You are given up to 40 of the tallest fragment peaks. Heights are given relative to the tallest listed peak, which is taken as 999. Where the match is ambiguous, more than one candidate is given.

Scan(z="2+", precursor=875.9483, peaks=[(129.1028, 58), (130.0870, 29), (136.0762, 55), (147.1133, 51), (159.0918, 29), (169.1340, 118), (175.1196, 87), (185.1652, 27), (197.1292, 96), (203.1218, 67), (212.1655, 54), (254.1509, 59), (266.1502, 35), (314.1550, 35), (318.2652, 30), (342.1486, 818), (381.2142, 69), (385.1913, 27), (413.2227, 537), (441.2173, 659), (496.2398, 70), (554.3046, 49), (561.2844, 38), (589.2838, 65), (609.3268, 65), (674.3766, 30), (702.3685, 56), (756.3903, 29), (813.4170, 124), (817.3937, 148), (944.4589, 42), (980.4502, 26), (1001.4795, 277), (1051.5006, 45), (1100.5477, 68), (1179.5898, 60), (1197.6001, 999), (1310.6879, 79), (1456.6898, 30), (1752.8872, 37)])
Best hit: (pyro)-QVMVIPVGMGFLDYAK - 0.99
Modified residues: cyclisation to pyroglutamate on the N-terminus
Theoretical neutral mass: 1749.8834 Da
Precursor mass error: -0.8 ppm
Explained intensity: 86%
Cleavages seen: 12 of 15
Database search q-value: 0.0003
Organism: Sordaria macrospora
Annotation:
- 129.1028: y1-H2O
- 130.0870: y1-NH3
- 136.0762: imm(Y)
- 147.1133: y1
- 169.1340: int PV-CO
- 197.1292: int PV
- 254.1509: int PVG
- 314.1550: a3
- 342.1486: b3
- 381.2142: y3
- 385.1913: int PVGM
- 413.2227: a4
- 441.2173: b4
- 496.2398: y4
- 554.3046: b5
- 589.2838: int PVGMGF
- 609.3268: y5
- 756.3903: y6
- 813.4170: y7
- 944.4589: y8
- 1001.4795: y9
- 1100.5477: y10
- 1179.5898: y11-H2O
- 1197.6001: y11
- 1310.6879: y12

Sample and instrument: The sample is from Sordaria macrospora. Sample details: material: mycelium; medium: Sordaria Westergaard's medium with 50 nM biotin and 40 mg/L arginine; time: 4 days growth; treatment: biotin boost 10 µM, 30 min; extract: biotin affinity purification (Strep-Tactin). Proteins were digested with trypsin. Data were collected on Q Exactive HF. Where isotope peaks gave a fragment's charge, it was converted to its singly charged m/z.